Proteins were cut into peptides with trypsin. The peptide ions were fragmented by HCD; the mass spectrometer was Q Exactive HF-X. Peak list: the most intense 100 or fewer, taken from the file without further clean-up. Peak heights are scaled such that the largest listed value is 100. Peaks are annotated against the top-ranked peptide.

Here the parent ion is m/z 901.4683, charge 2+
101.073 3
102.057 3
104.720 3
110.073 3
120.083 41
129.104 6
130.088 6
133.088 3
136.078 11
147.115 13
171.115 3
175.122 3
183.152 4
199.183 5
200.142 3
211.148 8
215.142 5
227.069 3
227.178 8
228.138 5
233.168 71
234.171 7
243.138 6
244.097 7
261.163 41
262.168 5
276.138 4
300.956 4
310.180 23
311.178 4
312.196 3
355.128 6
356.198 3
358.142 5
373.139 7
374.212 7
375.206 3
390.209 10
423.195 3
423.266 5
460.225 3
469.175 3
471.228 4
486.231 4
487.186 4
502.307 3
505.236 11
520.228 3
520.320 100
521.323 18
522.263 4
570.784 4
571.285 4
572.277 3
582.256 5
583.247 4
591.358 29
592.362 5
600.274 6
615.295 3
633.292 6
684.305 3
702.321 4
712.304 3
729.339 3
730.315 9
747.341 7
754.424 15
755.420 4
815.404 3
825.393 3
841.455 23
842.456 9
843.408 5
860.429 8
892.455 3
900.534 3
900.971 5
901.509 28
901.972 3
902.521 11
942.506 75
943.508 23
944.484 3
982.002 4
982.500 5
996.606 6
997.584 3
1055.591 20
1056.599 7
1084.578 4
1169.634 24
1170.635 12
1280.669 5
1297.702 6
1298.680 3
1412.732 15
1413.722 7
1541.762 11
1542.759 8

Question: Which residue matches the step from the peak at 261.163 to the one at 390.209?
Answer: The gap equals 129.046 and corresponds to glutamate (E), which has a residue mass of 129.043.

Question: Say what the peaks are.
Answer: 147.115 y1, 310.180 y2, 423.266 y3, 520.320 y4, 591.358 y5, 754.424 y6, 841.455 y7, 942.506 y8, 1055.591 y9, 1169.634 y10, 1297.702 y11, 1412.732 y12, 1541.762 y13, 261.163 b2, 390.209 b3, 505.236 b4, 633.292 b5, 747.341 b6, 860.429 b7, 129.104 y1-H2O, 130.088 y1-NH3, 502.307 y4-H2O, 1280.669 y11-NH3, 730.315 b6-NH3, 843.408 b7-NH3, 233.168 a2, 892.455 precursor-H2O²⁺, 183.152 internal PL-CO, 200.142 internal NI-CO, 211.148 internal PL, 215.142 internal IT, 228.138 internal NI, 243.138 internal LE, 244.097 internal DQ, 355.128 internal EDQ-H2O, 356.198 internal QNI, 358.142 internal DQN, 373.139 internal EDQ, 374.212 internal PLY, 423.195 internal TSYA, 471.228 internal DQNI, 487.186 internal EDQN, 101.073 immonium Q, 102.057 immonium E, 120.083 immonium F, 136.078 immonium Y, 234.171 a2+i, 262.168 b2+i, 521.323 y4+i, 592.362 y5+i, 842.456 y7+i, 943.508 y8+i, 1056.599 y9+i, 1170.635 y10+i, 1542.759 y13+i

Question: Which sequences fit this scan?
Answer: FLEDQNITSYAPLYK
Estimated confidence: 99%

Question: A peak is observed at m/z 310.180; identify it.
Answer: m/z 310.180, ion y2, the last 2 residues (YK), charge 1+.

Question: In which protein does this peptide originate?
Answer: Carboxylesterase (CNY62_07980, A0A1D2LWU7, Brochothrix thermosphacta), residues 37 to 51 (shared; other genes: 1).

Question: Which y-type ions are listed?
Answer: y1, y2, y3, y4, y5, y6, y7, y8, y9, y10, y11, y12 and y13.

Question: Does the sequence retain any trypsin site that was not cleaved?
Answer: No missed cleavages.